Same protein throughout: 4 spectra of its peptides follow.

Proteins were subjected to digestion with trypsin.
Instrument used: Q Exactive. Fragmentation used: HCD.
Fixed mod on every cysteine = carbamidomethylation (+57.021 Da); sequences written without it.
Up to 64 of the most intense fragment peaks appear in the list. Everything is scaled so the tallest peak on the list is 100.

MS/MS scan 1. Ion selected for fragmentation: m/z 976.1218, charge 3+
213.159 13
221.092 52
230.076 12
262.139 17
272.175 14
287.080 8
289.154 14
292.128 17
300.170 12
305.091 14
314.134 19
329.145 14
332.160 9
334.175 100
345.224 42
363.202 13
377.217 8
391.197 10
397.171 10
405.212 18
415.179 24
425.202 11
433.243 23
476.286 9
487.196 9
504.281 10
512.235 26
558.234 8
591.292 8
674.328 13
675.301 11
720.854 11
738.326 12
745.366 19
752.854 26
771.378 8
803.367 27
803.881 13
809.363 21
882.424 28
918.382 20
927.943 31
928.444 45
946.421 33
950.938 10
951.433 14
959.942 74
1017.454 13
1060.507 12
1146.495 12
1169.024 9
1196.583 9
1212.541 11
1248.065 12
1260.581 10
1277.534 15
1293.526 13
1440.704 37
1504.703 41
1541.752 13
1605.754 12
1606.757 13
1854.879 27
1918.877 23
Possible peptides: {"GYIVASGCSLPTDTPFSNIHAM(ox)MDAVR": "95%"}
Peak identities:
ion	m/z
internal-IV	213.159
b2	221.092
internal-SGC-H2O	287.080
internal-SGC	305.091
internal-PTD	314.134
internal-PFS	332.160
b3	334.175
y3	345.224
internal-PTDT	415.179
b4	433.243
a5	476.286
b5	504.281
internal-PTDTP	512.235
y5	591.292
y6-CH4SO	674.328
y13-CH4SO²⁺	720.854
y6	738.326
y7-CH4SO	745.366
y13²⁺	752.854
y7	809.363
y8-CH4SO	882.424
y17-CH4SO²⁺	927.943
y17-CH4SO²⁺+i	928.444
y8	946.421
y17-H2O²⁺	950.938
y17-NH3²⁺	951.433
y17²⁺	959.942
y11-CH4SO	1196.583
y11	1260.581
y13-CH4SO	1440.704
y13	1504.703
y14-CH4SO	1541.752
y14	1605.754
y14+i	1606.757
y17-CH4SO	1854.879
y17	1918.877

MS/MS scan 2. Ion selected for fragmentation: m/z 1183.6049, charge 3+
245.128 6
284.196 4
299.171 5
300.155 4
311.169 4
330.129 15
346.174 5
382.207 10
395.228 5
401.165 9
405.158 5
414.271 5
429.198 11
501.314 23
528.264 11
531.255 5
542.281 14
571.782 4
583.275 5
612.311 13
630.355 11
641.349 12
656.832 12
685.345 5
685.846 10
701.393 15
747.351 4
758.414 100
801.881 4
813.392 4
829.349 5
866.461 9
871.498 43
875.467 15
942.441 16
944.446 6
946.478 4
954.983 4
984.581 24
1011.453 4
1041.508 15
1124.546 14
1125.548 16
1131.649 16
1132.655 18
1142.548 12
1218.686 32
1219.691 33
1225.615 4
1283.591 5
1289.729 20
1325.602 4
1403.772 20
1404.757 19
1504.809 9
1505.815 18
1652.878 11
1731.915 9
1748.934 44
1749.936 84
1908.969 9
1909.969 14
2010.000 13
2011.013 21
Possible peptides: {"IVAEEVGDEVTVAGAVTCPFTNASFLIGAENLVR": "99%"}
Peak identities:
ion	m/z
internal-PF	245.128
b3	284.196
internal-VAGA	299.171
internal-VAE	300.155
internal-AEE	330.129
internal-PFT	346.174
b4-H2O	395.228
internal-EVGD	401.165
internal-CPF	405.158
internal-VAEE	429.198
y4	501.314
internal-PFTNA	531.255
b5	542.281
y5	630.355
b6	641.349
y6	701.393
y7	758.414
b8	813.392
y16-NH3²⁺	866.461
y8	871.498
b9	942.441
y17-NH3²⁺	946.478
y17²⁺	954.983
y9	984.581
b10	1041.508
b11-H2O	1124.546
b11-H2O+i	1125.548
y10	1131.649
y10+i	1132.655
b11	1142.548
y11	1218.686
y11+i	1219.691
y12	1289.729
y13	1403.772
y14	1504.809
y16-NH3	1731.915
y16	1748.934
y16+i	1749.936
y17	1908.969
y17+i	1909.969
y18	2010.000
y18+i	2011.013

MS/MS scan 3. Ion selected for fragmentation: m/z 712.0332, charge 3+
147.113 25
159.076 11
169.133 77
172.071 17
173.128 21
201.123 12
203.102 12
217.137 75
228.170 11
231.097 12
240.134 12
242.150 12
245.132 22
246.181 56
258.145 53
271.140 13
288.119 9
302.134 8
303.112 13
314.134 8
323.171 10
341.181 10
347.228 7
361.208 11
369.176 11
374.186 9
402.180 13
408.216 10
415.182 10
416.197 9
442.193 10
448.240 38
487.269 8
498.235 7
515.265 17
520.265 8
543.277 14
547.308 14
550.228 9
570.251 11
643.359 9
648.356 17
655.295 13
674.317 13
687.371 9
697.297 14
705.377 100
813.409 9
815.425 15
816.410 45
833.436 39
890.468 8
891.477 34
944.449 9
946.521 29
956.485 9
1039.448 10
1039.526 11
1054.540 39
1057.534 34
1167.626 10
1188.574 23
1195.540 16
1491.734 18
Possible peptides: {"LMGNVKPSETMLQGTVSDVK": "99%"}
Peak identities:
ion	m/z
y1	147.113
internal-GT	159.076
internal-GN	172.071
internal-TV-CO	173.128
internal-TV	201.123
internal-ET-CO	203.102
a2	217.137
y2-H2O	228.170
internal-ET	231.097
internal-GTV-H2O	240.134
internal-LQ	242.150
b2	245.132
y2	246.181
internal-GTV	258.145
internal-GNV	271.140
internal-VSD	302.134
internal-MGN	303.112
internal-PSE	314.134
y3	361.208
internal-MGNV	402.180
y8-H2O²⁺	408.216
internal-PSET	415.182
b4	416.197
y4	448.240
a5	487.269
b5-NH3	498.235
b5	515.265
b10-H2O²⁺	520.265
y5	547.308
b6	643.359
y6	648.356
y7-H2O	687.371
y7	705.377
y8-H2O	815.425
y8-NH3	816.410
y8	833.436
y9	946.521
b9	956.485
b10-H2O	1039.526
b10	1057.534
b11	1188.574
y14	1491.734

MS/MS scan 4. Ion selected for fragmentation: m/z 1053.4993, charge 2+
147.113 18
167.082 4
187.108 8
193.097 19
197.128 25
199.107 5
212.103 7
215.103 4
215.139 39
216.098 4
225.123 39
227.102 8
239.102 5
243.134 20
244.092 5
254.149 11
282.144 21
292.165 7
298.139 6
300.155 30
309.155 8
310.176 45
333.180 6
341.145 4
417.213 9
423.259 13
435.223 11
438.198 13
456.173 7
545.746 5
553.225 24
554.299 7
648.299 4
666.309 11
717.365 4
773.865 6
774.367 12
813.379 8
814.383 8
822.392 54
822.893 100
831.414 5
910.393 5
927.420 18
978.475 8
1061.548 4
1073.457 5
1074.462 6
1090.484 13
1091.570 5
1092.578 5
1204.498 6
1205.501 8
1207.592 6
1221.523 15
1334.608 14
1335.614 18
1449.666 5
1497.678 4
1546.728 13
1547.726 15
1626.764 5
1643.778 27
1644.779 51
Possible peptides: {"EIGYPPNEDLFNYMIYK": "99%"}
Peak identities:
ion	m/z
y1	147.113
internal-PN	212.103
a2	215.139
internal-NE-CO	216.098
b2-H2O	225.123
b2	243.134
internal-NE	244.092
b3-H2O	282.144
y2-H2O	292.165
b3	300.155
internal-PPN	309.155
y2	310.176
internal-PNE	341.145
y3	423.259
internal-PPNE	438.198
internal-PNED	456.173
internal-PPNED	553.225
y4	554.299
internal-PPNEDL	666.309
y5	717.365
y12²⁺	773.865
y13-H2O²⁺	813.379
y6-NH3	814.383
y13²⁺	822.392
y13²⁺+i	822.893
y6	831.414
y7	978.475
y11	1449.666
y12	1546.728
y12+i	1547.726
y13	1643.778
y13+i	1644.779

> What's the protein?
Methyltransferase MtaA/CmuA family (Cthe_2785, A3DJ55, Acetivibrio thermocellus).

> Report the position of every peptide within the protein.
IVAEEVGDEVTVAGAVTCPFTNASFLIGAENLVR (129-162), LMGNVKPSETMLQGTVSDVK (279-298), GYIVASGCSLPTDTPFSNIHAMMDAVR (314-340), EIGYPPNEDLFNYMIYK (341-357).

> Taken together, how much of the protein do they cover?
26% of the protein: 98 of 372 residues.